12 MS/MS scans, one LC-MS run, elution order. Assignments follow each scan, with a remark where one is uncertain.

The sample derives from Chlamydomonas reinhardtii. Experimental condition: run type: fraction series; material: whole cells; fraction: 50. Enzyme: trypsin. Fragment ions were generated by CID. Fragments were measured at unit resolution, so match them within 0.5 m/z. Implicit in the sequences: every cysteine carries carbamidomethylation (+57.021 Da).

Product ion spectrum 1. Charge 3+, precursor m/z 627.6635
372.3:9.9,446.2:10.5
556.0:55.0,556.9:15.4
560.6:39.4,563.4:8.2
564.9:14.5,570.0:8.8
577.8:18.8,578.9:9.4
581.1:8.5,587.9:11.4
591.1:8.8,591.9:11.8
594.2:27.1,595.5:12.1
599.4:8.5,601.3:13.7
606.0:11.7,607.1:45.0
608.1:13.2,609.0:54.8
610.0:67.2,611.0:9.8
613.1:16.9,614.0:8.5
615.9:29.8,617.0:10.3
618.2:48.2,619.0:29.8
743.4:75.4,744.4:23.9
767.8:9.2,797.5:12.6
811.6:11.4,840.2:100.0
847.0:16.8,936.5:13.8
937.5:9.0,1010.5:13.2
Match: TTGSYKPGAFKPAETPTK
Estimated confidence: good
Other candidates: none
Matched intensity: 40%
Stretches of unproven order: S4-F10, A13-E14, T15-K18
Peak identities: {"y7^2+": 372.3, "y4": 446.2, "y16^3+": 560.6, "b11^2+": 570.0, "y17^3+": 594.2, "b12^2+": 618.2, "y7": 743.4, "y7 isotope": 744.4, "y15^2+": 811.6, "y16^2+": 840.2, "b10": 1010.5}

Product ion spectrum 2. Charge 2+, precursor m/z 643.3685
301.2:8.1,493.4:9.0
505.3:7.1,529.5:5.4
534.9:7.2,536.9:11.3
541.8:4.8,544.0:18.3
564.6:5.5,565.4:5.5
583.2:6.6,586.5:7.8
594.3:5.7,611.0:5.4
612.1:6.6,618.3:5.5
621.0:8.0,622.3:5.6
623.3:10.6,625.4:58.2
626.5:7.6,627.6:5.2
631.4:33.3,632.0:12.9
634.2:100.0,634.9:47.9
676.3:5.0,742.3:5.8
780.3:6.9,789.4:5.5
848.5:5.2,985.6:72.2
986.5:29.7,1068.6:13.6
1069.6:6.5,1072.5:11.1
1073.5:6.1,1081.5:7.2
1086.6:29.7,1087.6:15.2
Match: AKTPVICVVGNK
Estimated confidence: good
Other candidates: none
Matched intensity: 49%
Stretches of unproven order: A1-K2, P4-V5, C7-K12
Peak identities: {"b3": 301.2, "y9^2+": 493.4, "y10^2+": 544.0, "p-18^2+": 634.2, "y6": 676.3, "y7": 789.4, "y9": 985.6, "y9 isotope": 986.5, "y10-18": 1068.6, "y10": 1086.6, "y10 isotope": 1087.6}

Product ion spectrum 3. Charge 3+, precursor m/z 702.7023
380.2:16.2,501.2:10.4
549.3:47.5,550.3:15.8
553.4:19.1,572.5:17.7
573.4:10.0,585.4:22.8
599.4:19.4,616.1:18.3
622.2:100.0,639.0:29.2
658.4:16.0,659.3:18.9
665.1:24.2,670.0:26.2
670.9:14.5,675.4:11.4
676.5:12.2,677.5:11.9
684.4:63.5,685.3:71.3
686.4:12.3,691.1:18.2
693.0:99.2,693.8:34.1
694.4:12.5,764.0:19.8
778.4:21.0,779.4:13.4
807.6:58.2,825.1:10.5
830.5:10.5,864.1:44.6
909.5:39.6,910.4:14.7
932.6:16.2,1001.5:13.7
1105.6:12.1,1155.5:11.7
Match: LEHLSLHGNPVMTKPNYR
Estimated confidence: firm
Other candidates: none
Matched intensity: 51%
Stretches of unproven order: L1-E2, L6-H7, G8-N9, P10-V11, T13-K14, P15-R18
Peak identities: {"b3": 380.2, "b9^2+": 501.2, "y4": 549.3, "y4 isotope": 550.3, "y9^2+": 553.4, "b11^2+": 599.4, "y16^3+": 622.2, "y11^2+": 639.0, "b12^2+ or y17^3+": 665.1, "b6-18": 675.4, "y13^2+": 764.0, "y6": 778.4, "y14^2+": 807.6, "b7": 830.5, "y15^2+": 864.1, "y7": 909.5, "y7 isotope": 910.4, "y16^2+": 932.6, "b9": 1001.5, "y9": 1105.6}

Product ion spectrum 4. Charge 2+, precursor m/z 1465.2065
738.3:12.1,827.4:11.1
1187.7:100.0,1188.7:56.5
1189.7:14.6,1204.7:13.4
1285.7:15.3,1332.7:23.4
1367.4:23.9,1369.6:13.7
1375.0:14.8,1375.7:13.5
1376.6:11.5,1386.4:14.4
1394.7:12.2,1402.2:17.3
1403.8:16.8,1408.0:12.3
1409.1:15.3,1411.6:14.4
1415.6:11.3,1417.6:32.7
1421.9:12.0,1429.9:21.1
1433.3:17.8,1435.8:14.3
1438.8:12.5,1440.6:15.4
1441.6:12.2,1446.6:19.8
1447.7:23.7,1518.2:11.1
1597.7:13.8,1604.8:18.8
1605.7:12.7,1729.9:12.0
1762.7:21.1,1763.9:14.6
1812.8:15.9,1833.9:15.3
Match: SAGGGAAAAAAAPTAASASNAGAGSGAGSGAGAAAVGSK
Estimated confidence: good
Other candidates: none
Matched intensity: 28%
Stretches of unproven order: G3-A12, P13-A15, S17-A18, S19-N20, G22-A23, G24-K39
Peak identities: {"b11-18": 738.3, "b12": 827.4, "y16": 1204.7, "y18": 1332.7, "y37^2+": 1386.4, "b19-18": 1394.7, "y19": 1403.8, "y38^2+": 1421.9, "b21": 1597.7, "y21": 1604.8, "y21 isotope": 1605.7, "y23": 1762.7, "y23 isotope": 1763.9, "y24": 1833.9}

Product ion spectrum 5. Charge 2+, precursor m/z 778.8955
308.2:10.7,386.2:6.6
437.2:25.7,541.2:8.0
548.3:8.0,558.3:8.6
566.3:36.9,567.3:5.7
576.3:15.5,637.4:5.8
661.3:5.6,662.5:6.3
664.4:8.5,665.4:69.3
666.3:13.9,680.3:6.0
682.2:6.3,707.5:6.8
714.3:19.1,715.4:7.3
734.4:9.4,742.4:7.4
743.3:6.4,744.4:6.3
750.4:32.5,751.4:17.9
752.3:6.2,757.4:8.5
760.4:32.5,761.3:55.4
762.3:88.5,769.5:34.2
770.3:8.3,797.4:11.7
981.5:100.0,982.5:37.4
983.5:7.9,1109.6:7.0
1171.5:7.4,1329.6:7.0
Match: VGGSFQPSPSNLGPGR
Estimated confidence: good
Other candidates: none
Matched intensity: 37%
Stretches of unproven order: V1-F5, P7-S8, P9-L12, G13-R16
Peak identities: {"y4": 386.2, "a6": 548.3, "b6-18": 558.3, "b6": 576.3, "y7-18": 682.2, "b8-18": 742.4, "b8": 760.4, "p-18^2+": 769.5, "y8": 797.4, "y10": 981.5, "y10 isotope": 982.5, "y11": 1109.6, "b12": 1171.5}

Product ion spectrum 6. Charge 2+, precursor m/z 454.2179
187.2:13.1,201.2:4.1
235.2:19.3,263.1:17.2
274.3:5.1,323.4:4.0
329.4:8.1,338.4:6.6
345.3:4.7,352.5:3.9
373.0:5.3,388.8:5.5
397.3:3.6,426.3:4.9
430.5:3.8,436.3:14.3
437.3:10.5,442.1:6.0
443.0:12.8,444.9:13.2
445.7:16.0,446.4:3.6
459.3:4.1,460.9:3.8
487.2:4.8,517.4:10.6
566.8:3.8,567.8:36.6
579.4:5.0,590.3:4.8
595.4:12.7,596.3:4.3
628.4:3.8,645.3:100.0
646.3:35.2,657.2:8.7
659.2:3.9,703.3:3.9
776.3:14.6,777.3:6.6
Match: MMWNAVR
Estimated confidence: firm
Other candidates: none
Matched intensity: 49%
Stretches of unproven order: V6-R7
Peak identities: {"a2": 235.2, "b2": 263.1, "y2": 274.3, "y5^2+": 323.4, "y3": 345.3, "y6^2+": 388.8, "y4": 459.3, "y5-17": 628.4, "y5": 645.3, "y5 isotope": 646.3, "y6": 776.3, "y6 isotope": 777.3}

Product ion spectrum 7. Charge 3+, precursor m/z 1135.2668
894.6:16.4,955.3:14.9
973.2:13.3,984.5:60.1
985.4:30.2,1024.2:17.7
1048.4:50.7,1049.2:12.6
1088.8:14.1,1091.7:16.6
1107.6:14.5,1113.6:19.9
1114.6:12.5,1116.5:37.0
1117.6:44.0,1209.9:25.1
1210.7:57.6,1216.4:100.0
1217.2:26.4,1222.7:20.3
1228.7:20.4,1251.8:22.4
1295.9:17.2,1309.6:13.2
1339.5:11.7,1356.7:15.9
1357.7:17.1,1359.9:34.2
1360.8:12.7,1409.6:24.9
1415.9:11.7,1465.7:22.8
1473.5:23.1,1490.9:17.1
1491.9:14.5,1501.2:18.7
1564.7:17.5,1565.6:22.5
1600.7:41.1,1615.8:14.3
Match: AQSTAGAVESAPAPAPPPPSKPATPVSPPTTAPVTR
Estimated confidence: good
Other candidates: none
Matched intensity: 39%
Stretches of unproven order: A1-A5, G6-A7, E9-S10, P12-A15, P19-T24, P25-V34
Peak identities: {"y21^2+": 1048.4, "b24^2+": 1091.7, "y11-18": 1107.6, "y25^2+": 1216.4, "y12": 1222.7, "y26^2+": 1251.8, "b15": 1309.6, "y28^2+": 1359.9, "y29^2+": 1409.6, "y31^2+": 1473.5, "b34^2+": 1564.7, "b18": 1600.7, "b35^2+": 1615.8}

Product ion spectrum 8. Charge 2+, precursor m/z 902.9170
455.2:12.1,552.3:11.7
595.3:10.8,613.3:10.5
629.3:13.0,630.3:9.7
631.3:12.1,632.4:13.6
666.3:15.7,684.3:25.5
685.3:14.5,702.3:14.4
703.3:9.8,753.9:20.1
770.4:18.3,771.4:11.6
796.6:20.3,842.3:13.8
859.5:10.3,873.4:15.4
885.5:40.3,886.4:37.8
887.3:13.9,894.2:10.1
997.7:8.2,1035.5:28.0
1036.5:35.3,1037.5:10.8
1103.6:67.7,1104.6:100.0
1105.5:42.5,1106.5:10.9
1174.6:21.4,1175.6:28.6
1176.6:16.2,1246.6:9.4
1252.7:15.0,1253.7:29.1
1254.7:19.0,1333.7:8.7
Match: EGGGATSAAPSGPMATTWR
Estimated confidence: tentative
Other candidates: none
Peak identities: {"b6-18": 455.2, "y10^2+": 552.3, "b8-18": 613.3, "b8": 631.3, "b9-18": 684.3, "b9-18 isotope": 685.3, "b9": 702.3, "p-18^2+": 894.2, "y10": 1103.6, "y11": 1174.6}

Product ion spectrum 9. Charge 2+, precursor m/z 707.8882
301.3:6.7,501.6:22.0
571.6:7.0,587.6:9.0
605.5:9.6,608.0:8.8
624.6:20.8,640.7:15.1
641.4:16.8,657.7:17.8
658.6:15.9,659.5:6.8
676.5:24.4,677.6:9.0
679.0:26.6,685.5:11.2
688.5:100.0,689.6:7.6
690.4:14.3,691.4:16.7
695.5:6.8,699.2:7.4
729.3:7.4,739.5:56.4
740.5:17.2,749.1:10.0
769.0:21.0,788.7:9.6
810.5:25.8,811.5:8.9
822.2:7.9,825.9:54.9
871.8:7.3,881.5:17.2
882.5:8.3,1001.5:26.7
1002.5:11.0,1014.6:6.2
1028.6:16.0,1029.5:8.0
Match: SSVIFAAPGLAEPR
Estimated confidence: good
Other candidates: none
Matched intensity: 32%
Stretches of unproven order: S1-V3, P8-A11, E12-R14
Peak identities: {"y11^2+": 571.6, "b6": 605.5, "b7": 676.5, "b7 isotope": 677.6, "p-18^2+": 699.2, "y7": 739.5, "y7 isotope": 740.5, "y8": 810.5, "y8 isotope": 811.5, "y9": 881.5, "y9 isotope": 882.5, "b11": 1014.6, "y10": 1028.6, "y10 isotope": 1029.5}

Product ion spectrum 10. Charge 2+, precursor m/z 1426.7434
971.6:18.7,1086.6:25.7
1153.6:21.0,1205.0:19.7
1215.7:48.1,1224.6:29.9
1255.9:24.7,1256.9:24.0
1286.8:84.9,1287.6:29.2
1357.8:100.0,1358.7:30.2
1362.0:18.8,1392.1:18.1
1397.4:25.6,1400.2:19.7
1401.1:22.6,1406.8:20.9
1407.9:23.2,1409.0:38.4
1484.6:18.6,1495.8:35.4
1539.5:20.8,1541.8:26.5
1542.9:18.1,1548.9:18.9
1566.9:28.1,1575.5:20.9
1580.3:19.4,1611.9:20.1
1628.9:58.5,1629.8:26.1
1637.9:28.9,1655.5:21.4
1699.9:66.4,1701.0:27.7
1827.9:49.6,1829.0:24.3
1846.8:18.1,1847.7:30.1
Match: AAAAEAQLADLQASLAAAEDQAATVAAALR
Estimated confidence: good
Other candidates: none
Matched intensity: 69%
Stretches of unproven order: A1-L11, L15-A16, Q21-R30
Peak identities: {"y10": 971.6, "y11": 1086.6, "b12": 1153.6, "y12": 1215.7, "b13": 1224.6, "y13": 1286.8, "y13 isotope": 1287.6, "y14": 1357.8, "y14 isotope": 1358.7, "b15-18": 1406.8, "b16": 1495.8, "y16": 1541.8, "y16 isotope": 1542.9, "b17-18": 1548.9, "b17": 1566.9, "y17-17": 1611.9, "y17": 1628.9, "y17 isotope": 1629.8, "b18": 1637.9, "y18": 1699.9, "y18 isotope": 1701.0, "y19": 1827.9, "y19 isotope": 1829.0}

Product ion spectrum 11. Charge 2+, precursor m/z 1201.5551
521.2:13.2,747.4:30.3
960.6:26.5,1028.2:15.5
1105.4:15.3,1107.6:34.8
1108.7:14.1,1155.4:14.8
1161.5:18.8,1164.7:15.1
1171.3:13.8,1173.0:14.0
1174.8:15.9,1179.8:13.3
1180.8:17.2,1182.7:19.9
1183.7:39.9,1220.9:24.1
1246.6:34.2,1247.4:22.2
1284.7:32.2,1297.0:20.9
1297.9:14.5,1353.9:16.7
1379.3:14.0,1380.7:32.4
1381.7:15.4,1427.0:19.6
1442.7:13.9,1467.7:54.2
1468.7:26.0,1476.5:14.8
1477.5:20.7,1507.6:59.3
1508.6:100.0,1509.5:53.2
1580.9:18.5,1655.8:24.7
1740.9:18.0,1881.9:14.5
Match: GAEDTSTCLSCLFNVLLDVCK
Estimated confidence: firm
Other candidates: none
Matched intensity: 35%
Stretches of unproven order: A2-T7, C11-L12, N14-V15, D18-K21
Peak identities: {"y4": 521.2, "y6": 747.4, "y8": 960.6, "y9": 1107.6, "y9 isotope": 1108.7, "y20^2+": 1173.0, "y11": 1380.7, "y11 isotope": 1381.7, "b13": 1442.7, "y12": 1467.7, "y12 isotope": 1468.7, "y13": 1580.9, "b15": 1655.8, "y14": 1740.9, "b17": 1881.9}

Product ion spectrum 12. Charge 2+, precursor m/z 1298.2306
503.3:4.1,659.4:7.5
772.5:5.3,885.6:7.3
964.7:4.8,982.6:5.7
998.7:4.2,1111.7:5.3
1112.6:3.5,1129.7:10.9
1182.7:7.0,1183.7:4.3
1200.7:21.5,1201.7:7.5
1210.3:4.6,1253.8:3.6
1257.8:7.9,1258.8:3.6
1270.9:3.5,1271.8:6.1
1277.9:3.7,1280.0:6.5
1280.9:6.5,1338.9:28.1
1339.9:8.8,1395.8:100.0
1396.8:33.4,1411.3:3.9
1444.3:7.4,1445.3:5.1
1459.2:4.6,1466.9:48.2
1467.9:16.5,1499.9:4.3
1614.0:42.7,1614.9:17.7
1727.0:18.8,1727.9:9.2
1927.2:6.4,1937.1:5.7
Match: EQAVLQSLLFAGPDQLLLGVLAGSR
Estimated confidence: good
Other candidates: none
Matched intensity: 87%
Stretches of unproven order: E1-Q6, S7-L8, P13-Q15, G19-V20, L21-R25
Peak identities: {"y5": 503.3, "y7": 659.4, "y8": 772.5, "y9": 885.6, "b9-18": 964.7, "b9": 982.6, "y10": 998.7, "b10-18": 1111.7, "b10": 1129.7, "b11-18": 1182.7, "b11": 1200.7, "b11 isotope": 1201.7, "b12": 1257.8, "b12 isotope": 1258.8, "y13": 1338.9, "y13 isotope": 1339.9, "y14": 1395.8, "y14 isotope": 1396.8, "y15": 1466.9, "y15 isotope": 1467.9, "y16": 1614.0, "y16 isotope": 1614.9, "y17": 1727.0, "y17 isotope": 1727.9, "y19": 1927.2, "b18": 1937.1}